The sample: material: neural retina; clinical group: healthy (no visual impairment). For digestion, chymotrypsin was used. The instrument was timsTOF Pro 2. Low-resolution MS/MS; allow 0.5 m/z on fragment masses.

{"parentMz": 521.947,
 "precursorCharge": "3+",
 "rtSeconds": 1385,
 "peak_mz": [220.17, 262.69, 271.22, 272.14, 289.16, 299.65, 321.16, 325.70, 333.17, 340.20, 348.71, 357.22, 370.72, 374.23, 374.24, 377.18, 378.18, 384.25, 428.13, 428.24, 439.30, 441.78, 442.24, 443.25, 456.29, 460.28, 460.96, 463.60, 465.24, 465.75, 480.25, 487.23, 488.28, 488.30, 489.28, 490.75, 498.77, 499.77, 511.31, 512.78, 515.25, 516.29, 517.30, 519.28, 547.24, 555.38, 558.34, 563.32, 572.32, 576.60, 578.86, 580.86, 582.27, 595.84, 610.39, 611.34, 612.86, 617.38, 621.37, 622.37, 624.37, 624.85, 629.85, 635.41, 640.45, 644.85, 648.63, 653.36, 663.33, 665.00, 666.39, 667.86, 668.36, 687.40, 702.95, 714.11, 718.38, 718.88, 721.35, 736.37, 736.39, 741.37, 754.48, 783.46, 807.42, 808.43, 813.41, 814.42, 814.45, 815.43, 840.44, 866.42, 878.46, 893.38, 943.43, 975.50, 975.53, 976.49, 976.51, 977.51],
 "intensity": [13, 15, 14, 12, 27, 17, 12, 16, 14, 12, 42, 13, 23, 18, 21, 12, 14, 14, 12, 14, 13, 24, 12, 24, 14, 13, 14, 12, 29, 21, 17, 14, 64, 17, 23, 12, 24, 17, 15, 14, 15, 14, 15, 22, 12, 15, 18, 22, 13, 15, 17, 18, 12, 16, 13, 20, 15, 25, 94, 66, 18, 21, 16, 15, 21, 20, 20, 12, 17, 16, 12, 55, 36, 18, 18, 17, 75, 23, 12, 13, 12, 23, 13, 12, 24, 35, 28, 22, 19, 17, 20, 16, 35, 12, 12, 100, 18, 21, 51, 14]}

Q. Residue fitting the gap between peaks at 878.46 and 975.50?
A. Spacing 97.04 -> proline (P), residue mass 97.05.

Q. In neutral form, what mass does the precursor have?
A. It comes to 1562.819 Da, via (m/z − 1.00728) × 3.

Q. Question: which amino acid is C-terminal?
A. Phenylalanine, F.

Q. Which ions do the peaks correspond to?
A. y4 621.37, y5 736.37, y6 807.42, y7 878.46, y8 975.50, y8²⁺ 488.28, y10²⁺ 595.84, y11²⁺ 624.37, y12²⁺ 667.86, y13²⁺ 718.38, b4 374.24, b10 943.43, a3 289.16

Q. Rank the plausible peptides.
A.
1. KTSGSKPAADIRWF (0.99)

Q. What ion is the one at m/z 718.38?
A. Identity of m/z 718.38: y13²⁺ - the last 13 residues (TSGSKPAADIRWF), charge 2+.

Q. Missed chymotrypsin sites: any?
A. Cleavage did not occur after W13; the total is 1.

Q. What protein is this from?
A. Cell adhesion molecule 2 (CADM2, Q8N3J6), residues 147 to 160.